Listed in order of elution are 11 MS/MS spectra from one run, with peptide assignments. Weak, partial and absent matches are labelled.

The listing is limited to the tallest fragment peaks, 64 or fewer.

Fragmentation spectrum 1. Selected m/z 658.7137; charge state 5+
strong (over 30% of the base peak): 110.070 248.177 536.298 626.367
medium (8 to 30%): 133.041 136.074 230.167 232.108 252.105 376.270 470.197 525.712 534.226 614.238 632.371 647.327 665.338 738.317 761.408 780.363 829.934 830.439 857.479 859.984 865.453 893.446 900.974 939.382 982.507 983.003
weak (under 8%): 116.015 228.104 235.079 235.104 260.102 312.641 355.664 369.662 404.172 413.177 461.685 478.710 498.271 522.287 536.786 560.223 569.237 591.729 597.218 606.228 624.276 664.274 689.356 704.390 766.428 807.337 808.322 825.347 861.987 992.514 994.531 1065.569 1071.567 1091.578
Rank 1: (tmt)-NHRESNSNQC(cam)VYAAHNSVVIDEC(cam)K(tmt), probability 90%
Modified residues: a TMT 6/10/11-plex tag on the N-terminus, carbamidomethylation on C10, carbamidomethylation on C23 and a TMT 6/10/11-plex tag on K24
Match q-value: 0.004
Peak identities: imm. H at 110.07, imm. C(cam) at 133.04, imm. Y at 136.07, cleaved tag at 230.17, y1 at 376.27, y2 at 536.30, y3-H2O at 647.33, y3 at 665.34, y4 at 780.36, y5 at 893.45, y6 at 992.51, y7 at 1091.58

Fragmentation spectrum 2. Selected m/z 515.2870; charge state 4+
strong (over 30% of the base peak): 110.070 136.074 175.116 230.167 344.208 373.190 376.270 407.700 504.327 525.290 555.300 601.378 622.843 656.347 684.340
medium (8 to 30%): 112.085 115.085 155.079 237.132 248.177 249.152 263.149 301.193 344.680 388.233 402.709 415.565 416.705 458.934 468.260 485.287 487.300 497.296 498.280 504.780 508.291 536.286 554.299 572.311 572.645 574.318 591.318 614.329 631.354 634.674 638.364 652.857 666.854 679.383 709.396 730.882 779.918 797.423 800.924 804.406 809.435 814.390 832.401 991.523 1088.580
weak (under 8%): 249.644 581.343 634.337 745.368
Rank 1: (tmt)-GGPGGELPRGPQAGLGPRR, probability 99%
Modified residues: a TMT 6/10/11-plex tag on the N-terminus
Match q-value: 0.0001
Source protein: Eukaryotic translation initiation factor 4, gamma 1 (Eif4g1, E9PVC5)
Taxon: Mus musculus
Peak identities: imm. R-NH3 at 112.09, y1 at 175.12, cleaved tag at 230.17, b2 at 344.21, y13^3 at 458.93, y4-NH3 at 468.26, y4 at 485.29, b4 at 498.28, y10^2 at 504.78, internal-PRGPQ at 536.29, b10^2 at 554.30, b5 at 555.30, y17^3 at 572.31, y17^3 isotope at 572.65, y11-NH3^2 at 574.32, y5-NH3 at 581.34, y18^3 at 591.32, y12-NH3^2 at 622.84, y12^2 at 631.35, y6-NH3 at 638.36, a6 at 656.35, b12^2 at 666.85, y13-NH3^2 at 679.38, b6 at 684.34, y7-NH3 at 709.40, b14^2 at 730.88, b7 at 797.42, y16-NH3^2 at 800.92, y16^2 at 809.44, y10-NH3 at 991.52

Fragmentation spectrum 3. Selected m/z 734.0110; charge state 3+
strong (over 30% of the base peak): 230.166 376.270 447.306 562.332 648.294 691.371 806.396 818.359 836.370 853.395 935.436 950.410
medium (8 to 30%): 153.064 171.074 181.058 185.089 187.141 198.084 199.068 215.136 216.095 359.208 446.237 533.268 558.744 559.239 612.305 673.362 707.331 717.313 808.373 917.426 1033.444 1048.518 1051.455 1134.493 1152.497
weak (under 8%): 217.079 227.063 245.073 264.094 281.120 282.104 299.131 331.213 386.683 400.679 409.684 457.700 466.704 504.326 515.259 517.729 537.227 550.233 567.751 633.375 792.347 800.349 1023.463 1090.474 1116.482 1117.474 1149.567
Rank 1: (tmt)-ESSDSTNTTIEDEDAK(tmt), probability 99%
Modified residues: a TMT 6/10/11-plex tag on the N-terminus and a TMT 6/10/11-plex tag on K16
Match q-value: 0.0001
Source protein: Calcium/calmodulin-dependent protein kinase type II subunit beta (Camk2b, P28652)
Taxon: Mus musculus
Peak identities: internal-TI-CO at 187.14, internal-TN-H2O at 198.08, internal-TI at 215.14, internal-TN at 216.10, internal-ED-CO at 217.08, internal-ED-H2O at 227.06, cleaved tag at 230.17, internal-ED at 245.07, a1 at 331.21, b1 at 359.21, y1 at 376.27, b2 at 446.24, y2 at 447.31, b3-H2O at 515.26, b3 at 533.27, y3 at 562.33, b4 at 648.29, y4-H2O at 673.36, y4 at 691.37, b5-H2O at 717.31, y5 at 806.40, a6 at 808.37, b6-H2O at 818.36, b6 at 836.37, y6-H2O at 917.43, y6 at 935.44, b7 at 950.41, a8 at 1023.46, b8-H2O at 1033.44, y7 at 1048.52, b8 at 1051.46, b9-H2O at 1134.49, y8 at 1149.57, b9 at 1152.50

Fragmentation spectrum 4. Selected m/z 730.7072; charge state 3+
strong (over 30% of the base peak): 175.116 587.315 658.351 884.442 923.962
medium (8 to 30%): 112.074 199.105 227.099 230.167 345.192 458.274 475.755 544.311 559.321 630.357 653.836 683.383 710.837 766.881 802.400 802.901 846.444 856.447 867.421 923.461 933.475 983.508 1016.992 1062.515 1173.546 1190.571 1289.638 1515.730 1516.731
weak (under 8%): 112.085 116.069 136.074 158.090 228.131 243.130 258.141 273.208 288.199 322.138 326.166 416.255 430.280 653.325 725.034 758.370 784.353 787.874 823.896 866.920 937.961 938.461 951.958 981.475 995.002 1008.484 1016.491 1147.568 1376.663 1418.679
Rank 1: (tmt)-DLEAPEVQESYRQQLR, probability 99%
Modified residues: a TMT 6/10/11-plex tag on the N-terminus
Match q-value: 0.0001
Source protein: Large proline-rich protein BAG6 (Bag6, Q9Z1R2)
Taxon: Mus musculus
Peak identities: imm. R-NH3 at 112.09, imm. Y at 136.07, y1-NH3 at 158.09, y1 at 175.12, internal-PE-CO at 199.11, internal-PE at 227.10, internal-VQ at 228.13, cleaved tag at 230.17, internal-LE at 243.13, y2 at 288.20, internal-PEV at 326.17, b1 at 345.19, y3 at 416.26, a2 at 430.28, b2 at 458.27, y7^2 at 475.76, y4 at 544.31, a3 at 559.32, b3 at 587.32, a4 at 630.36, y10^2 at 653.84, b4 at 658.35, y5-NH3 at 683.38, precursor-NH3^3 at 725.03, y12-NH3^2 at 758.37, y12^2 at 766.88, y13^2 at 802.40, y13^2 isotope at 802.90, b12^2 at 823.90, y6-NH3 at 846.44, a6 at 856.45, y14^2 at 866.92, y14^2 isotope at 867.42, b6 at 884.44, y15^2 at 923.46, y15^2 isotope at 923.96, y7-NH3 at 933.48, b14^2 at 951.96, b7 at 983.51, y8-NH3 at 1062.52, y9-NH3 at 1190.57, y10-NH3 at 1289.64, y11-NH3 at 1418.68, y12-NH3 at 1515.73, y12-NH3 isotope at 1516.73

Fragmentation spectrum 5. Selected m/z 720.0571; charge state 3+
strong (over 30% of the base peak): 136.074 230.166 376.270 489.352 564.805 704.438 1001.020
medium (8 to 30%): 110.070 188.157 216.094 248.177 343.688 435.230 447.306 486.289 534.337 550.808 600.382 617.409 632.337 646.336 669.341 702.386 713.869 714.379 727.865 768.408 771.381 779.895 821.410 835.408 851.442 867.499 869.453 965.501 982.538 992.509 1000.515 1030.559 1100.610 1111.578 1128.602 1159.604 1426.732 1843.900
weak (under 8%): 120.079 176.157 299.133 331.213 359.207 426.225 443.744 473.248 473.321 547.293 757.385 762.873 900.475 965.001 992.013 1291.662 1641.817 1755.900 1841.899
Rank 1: (tmt)-ENGRVTIEYYSQLK(tmt), probability 99%
Modified residues: a TMT 6/10/11-plex tag on the N-terminus and a TMT 6/10/11-plex tag on K14
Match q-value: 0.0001
Source protein: 4-trimethylaminobutyraldehyde dehydrogenase (Aldh9a1, Q9JLJ2)
Taxon: Mus musculus
Peak identities: imm. Y at 136.07, internal-SQ at 216.09, cleaved tag at 230.17, a1 at 331.21, b4^2 at 343.69, b1 at 359.21, y1 at 376.27, b6-NH3^2 at 435.23, b6^2 at 443.74, b2 at 473.25, y2 at 489.35, b8^2 at 564.81, y3-NH3 at 600.38, y3 at 617.41, b9^2 at 646.34, b4-NH3 at 669.34, y4 at 704.44, precursor-NH3^3 at 714.38, b10^2 at 727.87, b11-NH3^2 at 762.87, b5-NH3 at 768.41, b11^2 at 771.38, b12^2 at 835.41, y5 at 867.50, b6-NH3 at 869.45, y13^2 at 900.48, b7-NH3 at 982.54, y6 at 1030.56, a8 at 1100.61, b8-NH3 at 1111.58, b8 at 1128.60, y7 at 1159.60, b9 at 1291.66

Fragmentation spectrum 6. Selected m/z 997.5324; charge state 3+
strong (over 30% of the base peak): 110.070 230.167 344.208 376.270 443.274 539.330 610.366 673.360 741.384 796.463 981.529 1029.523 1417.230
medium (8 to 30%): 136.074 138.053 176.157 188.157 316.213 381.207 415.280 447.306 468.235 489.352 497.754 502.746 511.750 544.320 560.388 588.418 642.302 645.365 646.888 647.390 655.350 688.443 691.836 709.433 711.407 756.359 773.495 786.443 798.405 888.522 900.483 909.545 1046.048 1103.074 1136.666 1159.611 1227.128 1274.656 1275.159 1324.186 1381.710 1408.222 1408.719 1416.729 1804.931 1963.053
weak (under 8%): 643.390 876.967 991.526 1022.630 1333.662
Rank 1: (tmt)-NVTELNEPLSNEERNLLSVAYK(tmt), probability 99%
Modified residues: a TMT 6/10/11-plex tag on the N-terminus and a TMT 6/10/11-plex tag on K22
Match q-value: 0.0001
Source protein: 14-3-3 protein gamma (Ywhag, P61982)
Taxon: Mus musculus
Peak identities: imm. Y at 136.07, cleaved tag at 230.17, a1 at 316.21, b1 at 344.21, y1 at 376.27, a2 at 415.28, b2 at 443.27, y2 at 539.33, b3 at 544.32, y3 at 610.37, a4 at 645.37, y9^2 at 646.89, y9^2 isotope at 647.39, b4-H2O at 655.35, b4 at 673.36, y4 at 709.43, y10^2 at 711.41, b5 at 786.44, y5 at 796.46, b6 at 900.48, y6 at 909.55, y15^2 at 981.53, precursor-H2O^3 at 991.53, y7 at 1022.63, b7 at 1029.52, y16^2 at 1046.05, y17^2 at 1103.07, y8 at 1136.67, y18^2 at 1159.61, y20^2 at 1274.66, y20^2 isotope at 1275.16, y21^2 at 1324.19

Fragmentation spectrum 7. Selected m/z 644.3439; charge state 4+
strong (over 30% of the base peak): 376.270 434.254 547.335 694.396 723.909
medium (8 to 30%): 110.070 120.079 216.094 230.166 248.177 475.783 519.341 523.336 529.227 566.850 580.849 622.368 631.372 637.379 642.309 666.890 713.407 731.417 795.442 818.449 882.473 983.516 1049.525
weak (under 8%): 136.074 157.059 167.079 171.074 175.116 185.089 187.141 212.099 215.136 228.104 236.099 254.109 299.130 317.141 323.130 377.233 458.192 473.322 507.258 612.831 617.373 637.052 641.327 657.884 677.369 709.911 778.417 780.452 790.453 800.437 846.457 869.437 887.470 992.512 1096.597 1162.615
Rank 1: (tmt)-FGIPSSSSGLSQTLTSTGNFK(tmt), probability 99%
Modified residues: a TMT 6/10/11-plex tag on the N-terminus and a TMT 6/10/11-plex tag on K21
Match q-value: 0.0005
Source protein: Nuclear pore complex protein Nup153 (Nup153, E9Q3G8)
Taxon: Mus musculus
Peak identities: imm. F at 120.08, internal-PS-H2O at 167.08, internal-PS at 185.09, internal-TL-CO at 187.14, internal-TL at 215.14, internal-SQ at 216.09, cleaved tag at 230.17, internal-SQT-H2O at 299.13, internal-SQT at 317.14, y1 at 376.27, b1 at 377.23, b2 at 434.25, a3 at 519.34, y2 at 523.34, b3 at 547.34, y3 at 637.38, y4-NH3 at 677.37, y4 at 694.40, b5-H2O at 713.41, b5 at 731.42, y5-NH3 at 778.42, a6 at 790.45, y5 at 795.44, b6-H2O at 800.44, b6 at 818.45, y6 at 882.47, b7-H2O at 887.47, y7 at 983.52, b8 at 992.51, b9 at 1049.53, y8 at 1096.60, b10 at 1162.62

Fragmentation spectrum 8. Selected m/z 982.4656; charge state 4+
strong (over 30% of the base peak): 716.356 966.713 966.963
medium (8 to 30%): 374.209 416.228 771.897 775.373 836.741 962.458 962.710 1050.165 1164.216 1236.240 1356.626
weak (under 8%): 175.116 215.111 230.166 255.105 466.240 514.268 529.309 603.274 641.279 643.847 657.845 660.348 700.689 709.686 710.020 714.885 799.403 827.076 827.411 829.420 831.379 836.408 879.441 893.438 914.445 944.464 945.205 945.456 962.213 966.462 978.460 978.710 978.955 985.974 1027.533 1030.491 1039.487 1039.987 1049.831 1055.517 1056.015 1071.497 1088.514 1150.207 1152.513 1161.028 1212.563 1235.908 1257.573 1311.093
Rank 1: (tmt)-ADLMDRLQAALDNEAGGRPAM(ox)EPGNGSLDLGGDAAGR, probability 99%
Modified residues: a TMT 6/10/11-plex tag on the N-terminus and oxidation on M21
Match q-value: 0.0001
Source protein: Heterogeneous nuclear ribonucleoprotein U (Hnrnpu, Q8VEK3)
Taxon: Mus musculus
Peak identities: y1 at 175.12, y2-NH3 at 215.11, cleaved tag at 230.17, y4 at 374.21, b2 at 416.23, b6^2 at 466.24, b7-NH3^2 at 514.27, b3 at 529.31, y7 at 603.27, b10^2 at 657.85, b4 at 660.35, b18^3 at 709.69, b18^3 isotope at 710.02, y8 at 716.36, b12^2 at 771.90, b5 at 775.37, y9 at 831.38, b14^2 at 893.44, b6-NH3 at 914.45, y10 at 944.46, precursor-CH4SO^4 at 966.46, y20^2 at 978.96, b17^2 at 985.97, b7-NH3 at 1027.53, b18-NH3^2 at 1055.52, b18-NH3^2 isotope at 1056.02, y12 at 1088.51, y15 at 1356.63

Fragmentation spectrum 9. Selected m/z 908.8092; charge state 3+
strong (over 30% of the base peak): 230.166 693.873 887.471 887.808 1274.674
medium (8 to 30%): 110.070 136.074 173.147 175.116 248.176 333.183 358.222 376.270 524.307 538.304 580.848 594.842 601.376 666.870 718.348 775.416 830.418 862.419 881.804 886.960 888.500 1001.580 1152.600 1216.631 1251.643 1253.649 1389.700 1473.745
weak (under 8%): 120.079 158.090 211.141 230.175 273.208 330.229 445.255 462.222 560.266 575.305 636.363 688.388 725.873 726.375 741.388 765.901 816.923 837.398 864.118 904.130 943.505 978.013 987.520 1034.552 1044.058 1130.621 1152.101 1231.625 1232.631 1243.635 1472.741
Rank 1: (tmt)-QSSGEK(tmt)LM(ox)DGSEILSLLESAR, probability 99%
Modified residues: a TMT 6/10/11-plex tag on the N-terminus, a TMT 6/10/11-plex tag on K6 and oxidation on M8
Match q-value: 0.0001
Source protein: Band 4.1-like protein 3 (Epb41l3, Q9WV92)
Taxon: Mus musculus
Peak identities: y1-NH3 at 158.09, y1 at 175.12, cleaved tag at 230.17, a1 at 330.23, y3 at 333.18, b1 at 358.22, b2 at 445.26, y4 at 462.22, b6^2 at 538.30, y5 at 575.31, b7^2 at 594.84, y6 at 688.39, b5 at 718.35, b9^2 at 725.87, b9^2 isotope at 726.38, y7 at 775.42, b12^2 at 862.42, precursor-CH4SO^3 at 887.47, precursor-CH4SO^3 isotope at 887.81, y8 at 888.50, y9 at 1001.58, y10 at 1130.62, b19-NH3^2 at 1231.63, y12 at 1274.67, y13 at 1389.70, y14-CH4SO at 1472.74, y14-CH4SO isotope at 1473.75

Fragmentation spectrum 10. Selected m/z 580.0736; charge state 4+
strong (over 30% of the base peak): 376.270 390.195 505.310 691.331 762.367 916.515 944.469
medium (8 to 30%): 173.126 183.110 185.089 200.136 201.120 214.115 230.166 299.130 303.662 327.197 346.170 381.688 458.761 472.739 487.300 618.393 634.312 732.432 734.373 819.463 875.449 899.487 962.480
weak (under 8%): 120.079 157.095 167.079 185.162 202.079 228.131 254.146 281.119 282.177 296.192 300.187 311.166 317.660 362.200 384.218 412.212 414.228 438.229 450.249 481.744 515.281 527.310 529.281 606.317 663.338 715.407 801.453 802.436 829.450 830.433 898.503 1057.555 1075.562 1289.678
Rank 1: (tmt)-C(cam)PFGALSIVNLPSNLEK(tmt), probability 99%
Modified residues: a TMT 6/10/11-plex tag on the N-terminus, carbamidomethylation on C1 and a TMT 6/10/11-plex tag on K17
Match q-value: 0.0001
Source protein: ATP-binding cassette sub-family E member 1 (Abce1, P61222)
Taxon: Mus musculus
Peak identities: imm. F at 120.08, internal-PS-CO at 157.10, internal-PS-H2O at 167.08, internal-LS-CO at 173.13, internal-LS-H2O at 183.11, internal-PS at 185.09, internal-NL-CO at 200.14, internal-LS at 201.12, internal-SN at 202.08, internal-VN at 214.12, internal-NL at 228.13, cleaved tag at 230.17, internal-PSN-H2O at 281.12, internal-SIV-H2O at 282.18, internal-PSN at 299.13, internal-SIV at 300.19, internal-IVN at 327.20, a1 at 362.20, y1 at 376.27, b1 at 390.20, internal-NLPS at 412.21, internal-SIVN at 414.23, y6-NH3^2 at 450.25, y6^2 at 458.76, y2-H2O at 487.30, y2 at 505.31, a3 at 606.32, y3 at 618.39, b3 at 634.31, a4 at 663.34, b4 at 691.33, y4-NH3 at 715.41, y4 at 732.43, a5 at 734.37, b5 at 762.37, y5-H2O at 801.45, y5-NH3 at 802.44, y5 at 819.46, b6 at 875.45, y6-H2O at 898.50, y6-NH3 at 899.49, y6 at 916.52, b7-H2O at 944.47, b7 at 962.48, b8-H2O at 1057.56, b8 at 1075.56

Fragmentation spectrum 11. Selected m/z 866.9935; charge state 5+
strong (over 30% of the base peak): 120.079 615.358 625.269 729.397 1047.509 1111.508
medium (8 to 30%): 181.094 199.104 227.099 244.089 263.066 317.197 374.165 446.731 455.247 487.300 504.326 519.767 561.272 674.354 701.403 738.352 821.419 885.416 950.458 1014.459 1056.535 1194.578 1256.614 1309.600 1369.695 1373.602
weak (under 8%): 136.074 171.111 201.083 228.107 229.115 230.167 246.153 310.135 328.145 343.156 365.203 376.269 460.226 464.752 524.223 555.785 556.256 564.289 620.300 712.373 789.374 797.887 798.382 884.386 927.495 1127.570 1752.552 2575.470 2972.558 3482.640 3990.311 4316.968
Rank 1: (tmt)-SLGQNPTEAELQDM(ox)INEVDADGNGTIDFPEFLTMM(ox)AR, probability 65% / (tmt)-SLGQNPTEAELQDM(ox)INEVDADGNGTIDFPEFLTM(ox)MAR, probability 25%
Peak identities (best match): imm. F at 120.08, internal-LG at 171.11, internal-PT-H2O at 181.09, internal-PT at 199.10, internal-EA at 201.08, internal-PE at 227.10, internal-EV at 229.12, cleaved tag at 230.17, internal-QD at 244.09, y2 at 246.15, internal-DM(ox) at 263.07, internal-PTE-H2O at 310.14, b1 at 317.20, internal-PTE at 328.15, internal-NEV at 343.16, internal-FPE at 374.17, y4-CH4SO at 460.23, b3 at 487.30, y4 at 524.22, y9^2 at 556.26, y5-CH4SO at 561.27, b4 at 615.36, y5 at 625.27, y6-CH4SO at 674.35, a5 at 701.40, b5-NH3 at 712.37, b5 at 729.40, y6 at 738.35, y7-CH4SO at 821.42, y7 at 885.42, b7 at 927.50, y8-CH4SO at 950.46, y8 at 1014.46, y9-CH4SO at 1047.51, b8 at 1056.54, y9 at 1111.51, b9 at 1127.57, y10-CH4SO at 1194.58, b10 at 1256.61, y11-CH4SO at 1309.60, b11 at 1369.70, y11 at 1373.60

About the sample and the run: Sampled organism(s): Mus musculus. Conditions of this sample: run type: fraction series; material: striatum; mixed conditions: vehicle + L-dopa and sitagliptin + L-dopa; fraction: fraction 01. Protease used: trypsin. Tandem mass spectra were obtained on Orbitrap Exploris 240 by means of HCD fragmentation.